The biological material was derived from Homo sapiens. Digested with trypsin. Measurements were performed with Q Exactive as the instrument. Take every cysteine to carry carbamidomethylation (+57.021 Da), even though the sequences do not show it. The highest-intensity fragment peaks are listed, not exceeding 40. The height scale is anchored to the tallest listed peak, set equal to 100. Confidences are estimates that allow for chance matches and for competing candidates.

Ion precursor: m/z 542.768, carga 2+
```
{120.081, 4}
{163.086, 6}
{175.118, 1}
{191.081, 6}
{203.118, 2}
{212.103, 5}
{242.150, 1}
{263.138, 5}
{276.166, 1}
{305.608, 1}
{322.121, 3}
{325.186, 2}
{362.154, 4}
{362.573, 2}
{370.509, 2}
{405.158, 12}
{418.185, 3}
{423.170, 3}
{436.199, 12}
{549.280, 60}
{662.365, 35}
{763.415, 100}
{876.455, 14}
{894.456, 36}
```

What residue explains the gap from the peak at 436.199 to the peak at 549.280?
The match is leucine or isoleucine (L/I): gap 113.081, residue mass 113.084.

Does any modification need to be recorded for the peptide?
Yes; carbamylation on the N-terminus.

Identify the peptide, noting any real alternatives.
1. (carb)-FMTILCTR - strong, 85%

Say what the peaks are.
mz,ion
120.081,immonium F
163.086,a1
175.118,y1
191.081,b1
276.166,y2
322.121,b2
405.158,b3-H2O
418.185,y3-H2O
423.170,b3
436.199,y3
549.280,y4
662.365,y5
763.415,y6
894.456,y7

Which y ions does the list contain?
y1, y2, y3, y4, y5, y6 and y7.

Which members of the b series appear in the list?
b1, b2 and b3.

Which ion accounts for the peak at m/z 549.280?
mz=549.280; ion=y4; description=the last 4 residues (LCTR), charge 1+